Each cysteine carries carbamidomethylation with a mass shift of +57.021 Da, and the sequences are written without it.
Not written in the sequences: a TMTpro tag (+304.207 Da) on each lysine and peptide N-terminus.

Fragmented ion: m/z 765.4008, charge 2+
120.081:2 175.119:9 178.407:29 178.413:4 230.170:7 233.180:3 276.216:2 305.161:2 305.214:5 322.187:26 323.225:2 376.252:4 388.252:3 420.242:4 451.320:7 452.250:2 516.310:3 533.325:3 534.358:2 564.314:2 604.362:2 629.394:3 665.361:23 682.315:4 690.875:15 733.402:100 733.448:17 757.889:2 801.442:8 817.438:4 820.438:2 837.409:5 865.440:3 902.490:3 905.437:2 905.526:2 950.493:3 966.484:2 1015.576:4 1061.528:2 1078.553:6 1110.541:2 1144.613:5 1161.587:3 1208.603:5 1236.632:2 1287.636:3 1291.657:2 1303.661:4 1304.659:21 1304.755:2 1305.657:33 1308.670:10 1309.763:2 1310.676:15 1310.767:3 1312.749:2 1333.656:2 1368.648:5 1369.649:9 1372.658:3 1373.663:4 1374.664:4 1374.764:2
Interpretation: M(ox)QIGDTIEFR [0.99]
Theoretical neutral mass: 1528.7880 Da
Error: -0.6 ppm
Bonds covered: 7 of 9
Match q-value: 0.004
Protein: NADH-cytochrome b5 reductase 3 (CYB5R3, P00387)
Position in protein: 134-143
Species: Homo sapiens
Neutral mass: 1528.787 Da
Order taken from the database: G4-D5, I7-E8
Fragment assignments:
120.081 2 imm F
175.119 9 y1
178.407 29 none
178.413 4 none
230.170 7 none
233.180 3 none
276.216 2 none
305.161 2 y2-17
305.214 5 intact tag
322.187 26 y2
323.225 2 none
376.252 4 none
388.252 3 none
420.242 4 none
451.320 7 none
452.250 2 b1
516.310 3 b2-64
533.325 3 none
534.358 2 none
564.314 2 y4
604.362 2 none
629.394 3 b3-64
665.361 23 y5
682.315 4 none
690.875 15 none
733.402 100 precursor-64^2
733.448 17 none
757.889 2 none
801.442 8 b5-64
817.438 4 none
820.438 2 none
837.409 5 y7
865.440 3 b5
902.490 3 b6-64
905.437 2 none
905.526 2 none
950.493 3 y8
966.484 2 b6
1015.576 4 b7-64
1061.528 2 y9-17
1078.553 6 y9
1110.541 2 none
1144.613 5 b8-64
1161.587 3 none
1208.603 5 none
1236.632 2 none
1287.636 3 none
1291.657 2 none
1303.661 4 none
1304.659 21 none
1304.755 2 none
1305.657 33 none
1308.670 10 none
1309.763 2 none
1310.676 15 none
1310.767 3 none
1312.749 2 none
1333.656 2 none
1368.648 5 none
1369.649 9 none
1372.658 3 none
1373.663 4 none
1374.664 4 none
1374.764 2 none

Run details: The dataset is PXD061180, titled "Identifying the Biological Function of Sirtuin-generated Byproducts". Sample organism: Homo sapiens. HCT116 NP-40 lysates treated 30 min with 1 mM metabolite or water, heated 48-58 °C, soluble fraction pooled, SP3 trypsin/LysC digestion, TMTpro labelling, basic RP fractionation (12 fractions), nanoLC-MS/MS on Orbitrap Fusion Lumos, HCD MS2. Conditions of this sample: strain: HCT116; material: cell lysate; extract: soluble fraction after 48-58 °C heat gradient; multiplexed treatments: water control, O-acetyl-ADP-ribose, ADP-ribose, nicotinamide, NAD, AMP (1 mM each). The proteins had been digested by trypsin. Instrument: Orbitrap Fusion Lumos; fragmentation: HCD.